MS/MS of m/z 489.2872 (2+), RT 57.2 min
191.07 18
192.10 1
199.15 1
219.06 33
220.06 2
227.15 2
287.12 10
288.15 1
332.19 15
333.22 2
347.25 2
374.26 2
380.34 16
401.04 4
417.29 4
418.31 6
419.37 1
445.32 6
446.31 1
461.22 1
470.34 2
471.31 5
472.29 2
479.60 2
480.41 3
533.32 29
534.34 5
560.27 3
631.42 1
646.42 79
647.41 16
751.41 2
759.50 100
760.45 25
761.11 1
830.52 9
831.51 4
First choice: M[Oxidation]ALLSSVLK (secure, 98%)
Calculated mass: 976.5627 Da
Intensity explained: 87%
Cleavages seen: 5 of 8
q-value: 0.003
Observed mass: 976.560 Da
Residues whose order the peaks leave open: S5-L8
Fragment ions:
y5	533.32
y6	646.42
y7	759.50
y7^2	380.34
y8	830.52
b2	219.06
b3	332.19
b4	445.32
b8	831.51
a2	191.07
a4	417.29
parent-H2O^2	480.41
y5 M+1	534.34
y6 M+1	647.41
y7 M+1	760.45

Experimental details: Cleavage enzyme: trypsin. The instrument was LTQ Orbitrap Velos, and the fragmentation method was CID. Fragment masses are of low resolution, good to about 0.5 m/z.